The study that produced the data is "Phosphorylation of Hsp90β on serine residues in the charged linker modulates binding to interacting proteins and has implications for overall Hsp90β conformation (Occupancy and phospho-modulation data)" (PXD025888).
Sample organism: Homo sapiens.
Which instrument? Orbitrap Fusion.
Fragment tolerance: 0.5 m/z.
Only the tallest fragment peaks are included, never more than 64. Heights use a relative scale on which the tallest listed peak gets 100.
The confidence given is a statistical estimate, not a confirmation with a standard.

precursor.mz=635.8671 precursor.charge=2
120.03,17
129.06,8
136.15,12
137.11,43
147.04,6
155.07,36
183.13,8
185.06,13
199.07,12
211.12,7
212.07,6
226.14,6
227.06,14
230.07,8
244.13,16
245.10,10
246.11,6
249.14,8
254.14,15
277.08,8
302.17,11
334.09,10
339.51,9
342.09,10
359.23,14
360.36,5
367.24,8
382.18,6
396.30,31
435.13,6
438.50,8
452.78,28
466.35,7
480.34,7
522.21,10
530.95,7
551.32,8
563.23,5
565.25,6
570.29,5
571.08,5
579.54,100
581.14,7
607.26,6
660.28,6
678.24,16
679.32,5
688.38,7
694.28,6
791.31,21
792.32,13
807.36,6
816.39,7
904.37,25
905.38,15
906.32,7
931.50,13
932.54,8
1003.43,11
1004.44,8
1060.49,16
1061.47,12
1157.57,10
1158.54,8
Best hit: IPEDQHALLVK[+8.0142], high, 99%
Modifications: a heavy SILAC label on K11; Formula: C51[13C]6H95N13[15N]2O17; Protein match: E3 UFM1-protein ligase 1 (UFL1, O94874); Taxon: Homo sapiens; Observed mass: 1269.720 Da; Residues whose order the peaks leave open: none
Ions assigned:
155.07	y1 +K[+8.0142]
254.14	y2 +V
367.24	y3 +L
480.34	y4 +L
551.32	y5 +A
688.38	y6 +H
816.39	y7 +Q
931.50	y8 +D
466.35	y8(2+)
1060.49	y9 +E
530.95	y9(2+)
1157.57	y10 +P
579.54	y10(2+)
211.12	b2 +IP
791.31	b7
396.30	b7(2+)
904.37	b8 +L
452.78	b8(2+)
137.11	y1-H2O
570.29	y10-H2O(2+)
565.25	b5-H2O
183.13	a2
792.32	b7+i
905.38	b8+i
932.54	y8+i
1061.47	y9+i
1158.54	y10+i